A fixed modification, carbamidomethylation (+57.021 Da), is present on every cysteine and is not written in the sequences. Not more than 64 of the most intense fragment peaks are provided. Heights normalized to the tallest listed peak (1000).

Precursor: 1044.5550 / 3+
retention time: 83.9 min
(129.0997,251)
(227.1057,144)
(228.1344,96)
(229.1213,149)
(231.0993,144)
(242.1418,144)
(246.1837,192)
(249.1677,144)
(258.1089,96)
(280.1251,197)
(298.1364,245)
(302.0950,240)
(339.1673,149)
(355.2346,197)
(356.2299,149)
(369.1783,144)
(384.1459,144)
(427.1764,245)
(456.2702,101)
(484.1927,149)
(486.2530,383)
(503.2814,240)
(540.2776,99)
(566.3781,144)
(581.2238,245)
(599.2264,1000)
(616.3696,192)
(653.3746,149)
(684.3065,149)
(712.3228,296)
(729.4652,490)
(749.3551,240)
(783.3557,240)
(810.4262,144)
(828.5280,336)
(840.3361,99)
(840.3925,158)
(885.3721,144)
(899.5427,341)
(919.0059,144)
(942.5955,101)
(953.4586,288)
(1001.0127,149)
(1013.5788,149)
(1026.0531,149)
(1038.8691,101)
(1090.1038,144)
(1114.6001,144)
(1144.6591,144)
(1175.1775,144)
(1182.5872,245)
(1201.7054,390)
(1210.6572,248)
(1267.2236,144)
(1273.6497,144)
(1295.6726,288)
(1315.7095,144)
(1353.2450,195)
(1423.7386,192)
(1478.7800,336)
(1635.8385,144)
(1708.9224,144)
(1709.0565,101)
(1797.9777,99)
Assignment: [Gln->pyro-Glu]-QSVEGDIAGLKTLKTEYNSTNAVLLQEVK
Confidence in the match: very high
Alternative assignments: -
Elemental formula: C137H227N35O48
Theoretical neutral mass: 3130.6398 Da
Intensity explained: 60%
Cleavages seen: 17 of 28
Identified fragments: b6+ = 599.2264, y4-NH3+ = 486.2530, y8+ = 899.5427, y7+ = 828.5280, y13+ = 1478.7800, b7+ = 712.3228, b10+ = 953.4586, b13+ = 1295.6726, y22++ = 1210.6572, b3+ = 298.1364, b4+ = 427.1764, b6-H2O+ = 581.2238, b12+ = 1182.5872, y4+ = 503.2814, b8+ = 783.3557, b3-H2O+ = 280.1251, internal LLQ = 355.2346, y25++ = 1353.2450, y5+ = 616.3696, y2+ = 246.1837, y9+ = 1013.5788, y6-H2O++ = 356.2299, b19-NH3++ = 1001.0127, y18++ = 1026.0531, y12+ = 1315.7095, internal TE = 231.0993, y16++ = 919.0059, y19++ = 1090.1038, y21++ = 1175.1775, y23++ = 1267.2236, b16-H2O+ = 1635.8385, p-NH3+++ = 1038.8691, internal QE = 258.1089

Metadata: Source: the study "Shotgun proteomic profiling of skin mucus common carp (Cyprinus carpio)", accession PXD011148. The analysed material came from Cyprinus carpio. Experimental condition: material: skin mucus; treatment: Ichthyophthirius multifiliis exposure by cohabitation; time: 9 days post-exposure; group: exposed 9 days. Peptides were generated by digestion with trypsin. Spectra were acquired on TripleTOF 5600.